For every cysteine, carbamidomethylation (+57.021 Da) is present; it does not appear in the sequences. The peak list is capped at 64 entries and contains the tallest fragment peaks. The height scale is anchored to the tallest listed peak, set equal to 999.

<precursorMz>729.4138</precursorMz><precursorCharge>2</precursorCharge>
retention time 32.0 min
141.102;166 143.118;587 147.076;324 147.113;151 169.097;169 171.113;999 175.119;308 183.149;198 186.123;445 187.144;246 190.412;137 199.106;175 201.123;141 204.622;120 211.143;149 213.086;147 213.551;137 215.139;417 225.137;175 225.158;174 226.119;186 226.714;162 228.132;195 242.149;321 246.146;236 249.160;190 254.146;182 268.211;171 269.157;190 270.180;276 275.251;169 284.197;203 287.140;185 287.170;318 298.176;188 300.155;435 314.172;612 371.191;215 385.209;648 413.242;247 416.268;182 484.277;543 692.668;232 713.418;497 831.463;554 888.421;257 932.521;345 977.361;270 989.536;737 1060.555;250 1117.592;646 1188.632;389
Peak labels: 143.118: a2, 171.113: b2, 175.119: y1, 228.132: internal VAG, 242.149: internal GIA, 270.180: b3, 416.268: y4, 831.463: y9, 932.521: y10, 989.536: y11, 1060.555: y12, 1117.592: y13, 1188.632: y14
Sequence: AVVAGAGTGGTISGIAR
Confidence in the match: highly likely, 90%
Molecular formula: C61H108N20O21; Theoretical neutral mass: 1456.7998 Da; Precursor error: +9.1 ppm; Cleavages seen: 9 of 16; Species: Madurella mycetomatis; Measured neutral mass: 1456.813 Da; Stretches of unproven order: A1-V2, G9-S13, G14-A16

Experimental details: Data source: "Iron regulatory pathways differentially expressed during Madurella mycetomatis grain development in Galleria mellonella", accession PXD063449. The sample was sourced from Madurella mycetomatis. Sample details: strain: MM55; material: mycelia; treatment: iron limitation; time: 7 days; medium: iron-deplete yeast nitrogen base with glucose and glutamine, pH 6.5; extract: SDS lysate, FASP tryptic digest. enzyme=trypsin. Peptides were fragmented with HCD and the spectra were recorded on Q Exactive.